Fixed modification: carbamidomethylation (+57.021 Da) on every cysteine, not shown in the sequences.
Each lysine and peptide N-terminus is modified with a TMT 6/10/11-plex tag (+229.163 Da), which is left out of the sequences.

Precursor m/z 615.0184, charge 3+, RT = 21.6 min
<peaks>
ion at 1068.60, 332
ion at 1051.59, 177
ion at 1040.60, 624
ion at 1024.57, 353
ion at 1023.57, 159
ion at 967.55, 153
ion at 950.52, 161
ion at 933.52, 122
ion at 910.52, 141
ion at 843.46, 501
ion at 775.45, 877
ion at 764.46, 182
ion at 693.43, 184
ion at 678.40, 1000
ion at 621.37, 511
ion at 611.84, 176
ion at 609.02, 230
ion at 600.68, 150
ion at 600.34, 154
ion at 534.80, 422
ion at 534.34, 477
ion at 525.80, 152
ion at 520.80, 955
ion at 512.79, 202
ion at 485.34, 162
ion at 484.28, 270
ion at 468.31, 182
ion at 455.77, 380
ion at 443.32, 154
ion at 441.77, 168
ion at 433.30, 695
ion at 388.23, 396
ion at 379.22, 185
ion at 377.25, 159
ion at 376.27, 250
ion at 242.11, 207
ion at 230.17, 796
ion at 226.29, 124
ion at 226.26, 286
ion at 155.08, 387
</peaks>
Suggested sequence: VRPQAEGTPGSTGK - 99%
Elemental formula: C73[13C]8H137N21[15N]2O25 | Theoretical neutral mass: 1842.0365 Da | Error: -1.7 ppm | Share of listed intensity explained: 73% | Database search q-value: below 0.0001 | From protein: Activity-dependent neuroprotector homeobox protein 2 (ADNP2, Q6IQ32) | Protein's organism: Homo sapiens | Precursor neutral mass: 1842.033 Da
Explained peaks:
376.27 y1
433.30 y2
534.34 y3
621.37 y4
678.40 y5
775.45 y6
388.23 y6(2+)
933.52 y8
485.34 b2
910.52 b6
455.77 b6(2+)
967.55 b7
484.28 b7(2+)
1068.60 b8
534.80 b8(2+)
611.84 b10(2+)
379.22 y6-H2O(2+)
468.31 b2-NH3
693.43 b4-NH3
764.46 b5-NH3
950.52 b7-NH3
525.80 b8-H2O(2+)
1040.60 a8
609.02 prec-H2O(3+)
155.08 internal-PG
242.11 internal-PGS
230.17 cleaved tag

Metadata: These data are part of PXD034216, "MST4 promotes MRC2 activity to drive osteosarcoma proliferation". Organism(s): Homo sapiens. Conditions of this sample: strain: SaOS-2; material: osteosarcoma cells; tmt mix: MST4 overexpression and empty vector control, three replicates each. enzyme=trypsin. Fragment spectra were generated by HCD and measured on Orbitrap Fusion.